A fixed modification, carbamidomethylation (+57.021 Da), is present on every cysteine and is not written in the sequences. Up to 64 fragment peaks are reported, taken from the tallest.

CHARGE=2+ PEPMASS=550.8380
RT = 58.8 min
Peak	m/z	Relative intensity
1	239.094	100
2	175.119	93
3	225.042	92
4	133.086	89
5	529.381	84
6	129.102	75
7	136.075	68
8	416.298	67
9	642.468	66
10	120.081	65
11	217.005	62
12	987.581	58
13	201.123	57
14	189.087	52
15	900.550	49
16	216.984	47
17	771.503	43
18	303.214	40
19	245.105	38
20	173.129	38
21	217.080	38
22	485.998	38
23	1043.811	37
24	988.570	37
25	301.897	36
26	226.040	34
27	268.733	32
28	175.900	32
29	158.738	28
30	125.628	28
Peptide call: LSEELILKR (confidence 99%)
Molecular formula: C49H89N13O15
Intensity explained: 37%
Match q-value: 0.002
Order not fixed by the main ion series: none
Ion assignments: 175.119 -> y1, 529.381 -> y4, 416.298 -> y3, 642.468 -> y5, 987.581 -> y8, 201.123 -> b2, 900.550 -> y7, 771.503 -> y6, 303.214 -> y2, 173.129 -> a2

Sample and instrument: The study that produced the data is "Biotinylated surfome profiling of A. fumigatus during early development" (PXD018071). The sample was taken from Aspergillus fumigatus CEA10. Conditions of this sample: strain: CEA10; extract: SDS buffer extract. Digestion enzyme: trypsin. Recorded on Q Exactive HF.